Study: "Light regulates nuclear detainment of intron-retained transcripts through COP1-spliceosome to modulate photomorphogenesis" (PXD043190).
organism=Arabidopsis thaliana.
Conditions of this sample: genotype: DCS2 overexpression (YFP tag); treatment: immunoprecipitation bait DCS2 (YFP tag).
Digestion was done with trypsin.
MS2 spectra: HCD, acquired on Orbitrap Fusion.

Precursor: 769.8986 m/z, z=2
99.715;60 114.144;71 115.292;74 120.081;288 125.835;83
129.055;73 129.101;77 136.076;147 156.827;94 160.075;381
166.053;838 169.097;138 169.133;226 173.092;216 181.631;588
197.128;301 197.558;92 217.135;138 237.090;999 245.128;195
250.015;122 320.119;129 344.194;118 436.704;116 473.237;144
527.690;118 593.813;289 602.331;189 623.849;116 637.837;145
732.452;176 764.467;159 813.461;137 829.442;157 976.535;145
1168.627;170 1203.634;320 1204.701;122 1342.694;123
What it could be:
1) VPFLDKEFLNVAM[+15.9949] - 50%
2) VPFLDKEFINVAM[+15.9949] - 50%
Measured neutral mass: 1537.783 Da
Annotated peaks (first sequence): Imm-F at 120.081 | y1 at 166.053 | a2 at 169.133 | y2-CH4SO at 173.092 | b2 at 197.128 | int. PF-CO at 217.135 | y2 at 237.090 | int. PF at 245.128 | b3 at 344.194 | int. PFLD at 473.237 | b10-NH3^2+ at 593.813 | b10^2+ at 602.331 | b7 at 829.442 | b10 at 1203.634 | y11 at 1342.694